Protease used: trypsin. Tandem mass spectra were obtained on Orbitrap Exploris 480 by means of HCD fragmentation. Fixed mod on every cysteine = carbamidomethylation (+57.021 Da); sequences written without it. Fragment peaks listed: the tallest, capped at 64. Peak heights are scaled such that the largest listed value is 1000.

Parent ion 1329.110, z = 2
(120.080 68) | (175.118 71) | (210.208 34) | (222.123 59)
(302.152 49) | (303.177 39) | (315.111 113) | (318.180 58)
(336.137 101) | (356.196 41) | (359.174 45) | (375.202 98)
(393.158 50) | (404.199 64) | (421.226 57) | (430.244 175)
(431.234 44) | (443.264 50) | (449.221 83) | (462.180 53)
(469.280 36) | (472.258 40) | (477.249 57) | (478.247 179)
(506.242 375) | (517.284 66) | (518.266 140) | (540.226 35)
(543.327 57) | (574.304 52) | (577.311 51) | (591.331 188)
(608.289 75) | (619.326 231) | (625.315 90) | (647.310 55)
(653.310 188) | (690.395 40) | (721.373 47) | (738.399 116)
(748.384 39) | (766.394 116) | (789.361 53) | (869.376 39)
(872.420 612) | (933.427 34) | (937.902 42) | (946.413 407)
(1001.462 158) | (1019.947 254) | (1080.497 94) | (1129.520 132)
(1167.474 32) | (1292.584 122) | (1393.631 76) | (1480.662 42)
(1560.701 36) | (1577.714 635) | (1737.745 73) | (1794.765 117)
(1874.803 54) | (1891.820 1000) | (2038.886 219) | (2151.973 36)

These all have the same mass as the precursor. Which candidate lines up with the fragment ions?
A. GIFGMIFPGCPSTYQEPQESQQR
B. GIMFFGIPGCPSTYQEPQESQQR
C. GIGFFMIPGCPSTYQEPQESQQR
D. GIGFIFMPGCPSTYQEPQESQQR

A.

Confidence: 99%
Assignments: {"imm. F": 120.080, "y1+": 175.118, "int(GMI)": 302.152, "y2+": 303.177, "int(PGC)": 315.111, "b3+": 318.180, "int(FGM)": 336.137, "b4+": 375.202, "y3+": 431.234, "int(IFGM)": 449.221, "int(FPGC)": 462.180, "a5+": 478.247, "b5+": 506.242, "y4+": 518.266, "a6+": 591.331, "b6+": 619.326, "y5+": 647.310, "a7+": 738.399, "b7-H2O+": 748.384, "b7+": 766.394, "y13++": 789.361, "y14++": 869.376, "y7+": 872.420, "y16-NH3++": 937.902, "y16++": 946.413, "y8+": 1001.462, "y17++": 1019.947, "b10+": 1080.497, "y9+": 1129.520, "y10+": 1292.584, "y11+": 1393.631, "y12+": 1480.662, "y13-NH3+": 1560.701, "y13+": 1577.714, "y14+": 1737.745, "y15+": 1794.765, "y16-NH3+": 1874.803, "y16+": 1891.820, "y17+": 2038.886, "y18+": 2151.973}